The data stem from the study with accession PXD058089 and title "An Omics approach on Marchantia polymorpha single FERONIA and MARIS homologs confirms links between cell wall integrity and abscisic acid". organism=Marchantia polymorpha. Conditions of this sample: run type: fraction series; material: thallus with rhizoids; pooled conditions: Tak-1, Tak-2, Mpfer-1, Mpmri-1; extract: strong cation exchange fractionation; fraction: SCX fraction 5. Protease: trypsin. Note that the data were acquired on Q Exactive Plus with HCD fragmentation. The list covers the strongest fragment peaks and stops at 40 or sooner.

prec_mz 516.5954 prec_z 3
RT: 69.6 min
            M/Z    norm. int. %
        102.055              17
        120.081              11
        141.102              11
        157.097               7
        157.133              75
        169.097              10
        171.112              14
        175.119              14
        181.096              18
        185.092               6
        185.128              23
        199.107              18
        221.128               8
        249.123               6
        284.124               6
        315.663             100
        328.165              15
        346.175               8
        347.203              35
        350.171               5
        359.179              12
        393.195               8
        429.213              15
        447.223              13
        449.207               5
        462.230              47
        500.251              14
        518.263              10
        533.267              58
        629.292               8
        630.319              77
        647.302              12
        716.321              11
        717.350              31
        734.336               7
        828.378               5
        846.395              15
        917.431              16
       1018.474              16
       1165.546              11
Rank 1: ALPTFTAESPADATR (prob. 99%)
Theoretical neutral mass: 1546.7627 Da; Error: +1.1 ppm; Bond coverage: 11 of 14; From protein: transketolase (AXG93_3340s1130, A0A176VV86); Protein positions: 556-570; Protein's organism: Marchantia polymorpha; Observed mass: 1546.764 Da; Order not shown by the fragments: A1-L2, P3-T4, A13-T14
Matched peaks: 102.055 imm E | 120.081 imm F | 141.102 PA-CO internal | 157.097 SP-CO internal | 157.133 a2 | 169.097 PA internal | 171.112 PT-CO internal | 175.119 y1 | 181.096 PT-H2O internal | 185.092 SP internal | 185.128 b2 | 199.107 PT internal | 221.128 TF-CO internal | 249.123 TF internal | 284.124 PAD internal | 315.663 y6++ | 328.165 PTF-H2O internal | 346.175 PTF internal | 347.203 y3 | 350.171 y7-H2O++ | 359.179 y7++ | 447.223 PTFT internal | 462.230 y4 | 518.263 PTFTA internal | 533.267 y5 | 630.319 y6 | 647.302 PTFTAE internal | 717.350 y7 | 828.378 y8-H2O | 846.395 y8 | 917.431 y9 | 1018.474 y10 | 1165.546 y11